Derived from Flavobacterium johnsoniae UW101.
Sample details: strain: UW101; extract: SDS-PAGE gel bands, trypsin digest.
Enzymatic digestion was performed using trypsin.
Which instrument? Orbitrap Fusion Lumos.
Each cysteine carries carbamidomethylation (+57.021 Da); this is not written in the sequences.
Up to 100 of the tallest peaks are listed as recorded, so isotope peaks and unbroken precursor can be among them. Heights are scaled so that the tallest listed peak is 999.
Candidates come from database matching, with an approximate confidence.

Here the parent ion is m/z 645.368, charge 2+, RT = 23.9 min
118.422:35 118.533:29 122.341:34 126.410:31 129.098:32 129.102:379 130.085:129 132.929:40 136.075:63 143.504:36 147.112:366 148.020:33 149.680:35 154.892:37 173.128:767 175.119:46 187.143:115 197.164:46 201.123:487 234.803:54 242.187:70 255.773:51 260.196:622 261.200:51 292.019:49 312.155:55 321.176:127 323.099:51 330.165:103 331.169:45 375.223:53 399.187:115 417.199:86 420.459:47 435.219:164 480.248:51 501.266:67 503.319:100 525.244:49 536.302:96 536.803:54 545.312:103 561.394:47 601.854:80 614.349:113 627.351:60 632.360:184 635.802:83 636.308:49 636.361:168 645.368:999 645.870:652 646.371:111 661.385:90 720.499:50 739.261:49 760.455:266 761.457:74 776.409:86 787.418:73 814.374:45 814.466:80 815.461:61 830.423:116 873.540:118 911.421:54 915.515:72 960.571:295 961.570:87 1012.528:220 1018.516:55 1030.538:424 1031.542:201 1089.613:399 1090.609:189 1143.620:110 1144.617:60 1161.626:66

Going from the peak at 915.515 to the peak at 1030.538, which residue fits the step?
A gap of 115.023 fits aspartate (D), residue mass 115.027.

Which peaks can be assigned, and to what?
147.11 y1, 260.20 y2, 375.22 y3, 503.32 y4, 632.36 y5, 760.46 y6, 873.54 y7, 960.57 y8, 1089.61 y9, 545.31 y9++, 601.85 y10++, 201.12 b2, 330.17 b3, 417.20 b4, 787.42 b7, 915.52 b8, 1030.54 b9, 1143.62 b10, 129.10 y1-H2O, 130.09 y1-NH3, 242.19 y2-H2O, 614.35 y5-H2O, 536.30 y9-H2O++, 312.16 b3-H2O, 399.19 b4-H2O, 321.18 b6-NH3++, 1012.53 b9-H2O, 173.13 a2, 636.36 precursor-H2O++, 645.37 precursor++, 501.27 int KEKD, 261.20 y2 iso1, 331.17 b3 iso1, 536.80 y9-H2O++ iso1, 645.87 precursor++ iso1, 646.37 precursor++ iso2, 761.46 y6 iso1, 961.57 y8 iso1, 1031.54 b9 iso1, 1090.61 y9 iso1, 1144.62 b10 iso1

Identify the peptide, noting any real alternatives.
SLESLKEKDLK
Certainty: very strong, 99%

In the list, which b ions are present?
b2, b3, b4, b7, b8, b9 and b10.

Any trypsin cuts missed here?
2 skipped, after K6 and K8.

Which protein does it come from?
OmpA/MotB domain protein (Fjoh_2921, A5FFS2), residues 89 to 99.